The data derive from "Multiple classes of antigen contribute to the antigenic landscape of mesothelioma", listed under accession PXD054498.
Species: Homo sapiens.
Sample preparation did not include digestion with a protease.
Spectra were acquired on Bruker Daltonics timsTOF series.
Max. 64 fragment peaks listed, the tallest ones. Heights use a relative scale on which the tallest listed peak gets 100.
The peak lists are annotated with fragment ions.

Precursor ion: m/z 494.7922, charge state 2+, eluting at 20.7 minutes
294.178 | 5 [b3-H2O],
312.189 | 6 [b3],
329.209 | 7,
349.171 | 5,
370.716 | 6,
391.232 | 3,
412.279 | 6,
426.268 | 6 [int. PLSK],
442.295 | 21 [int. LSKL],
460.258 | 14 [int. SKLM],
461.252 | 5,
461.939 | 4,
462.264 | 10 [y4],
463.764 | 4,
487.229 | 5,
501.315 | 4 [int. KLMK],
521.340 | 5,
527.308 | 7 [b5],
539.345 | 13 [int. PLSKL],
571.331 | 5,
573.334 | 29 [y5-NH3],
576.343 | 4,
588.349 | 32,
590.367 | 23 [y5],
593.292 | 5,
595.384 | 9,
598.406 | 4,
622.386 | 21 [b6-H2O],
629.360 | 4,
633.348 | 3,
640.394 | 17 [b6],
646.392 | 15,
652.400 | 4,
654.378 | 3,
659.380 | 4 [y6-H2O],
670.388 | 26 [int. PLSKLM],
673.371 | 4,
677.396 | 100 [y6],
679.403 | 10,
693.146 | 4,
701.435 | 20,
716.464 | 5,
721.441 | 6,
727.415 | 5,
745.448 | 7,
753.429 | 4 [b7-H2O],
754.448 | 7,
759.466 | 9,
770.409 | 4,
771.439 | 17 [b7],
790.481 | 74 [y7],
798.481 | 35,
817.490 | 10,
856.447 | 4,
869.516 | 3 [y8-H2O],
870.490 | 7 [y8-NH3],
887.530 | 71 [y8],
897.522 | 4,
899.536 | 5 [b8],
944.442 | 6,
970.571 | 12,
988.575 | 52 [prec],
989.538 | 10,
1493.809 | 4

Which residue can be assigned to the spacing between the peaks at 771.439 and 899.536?
The match is lysine (K): gap 128.097, residue mass 128.095.

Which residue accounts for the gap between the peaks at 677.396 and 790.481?
Gap of 113.085 observed, consistent with residue mass 113.084 for leucine or isoleucine (L/I).

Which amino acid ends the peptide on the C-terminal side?
A = alanine.

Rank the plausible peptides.
TPLSKLMKA - secure, 99%

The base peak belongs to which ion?
At m/z 677.396 the ion is y6, which denotes the last 6 residues (SKLMKA), charge 1+.

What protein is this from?
Small ubiquitin-related modifier 3 (SUMO3, P55854), residues 37 to 45 (other genes whose proteins hold it: 2).

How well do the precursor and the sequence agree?
Expected m/z 494.7966; deviation -8.9 ppm.

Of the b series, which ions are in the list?
b3, b5, b6, b7 and b8.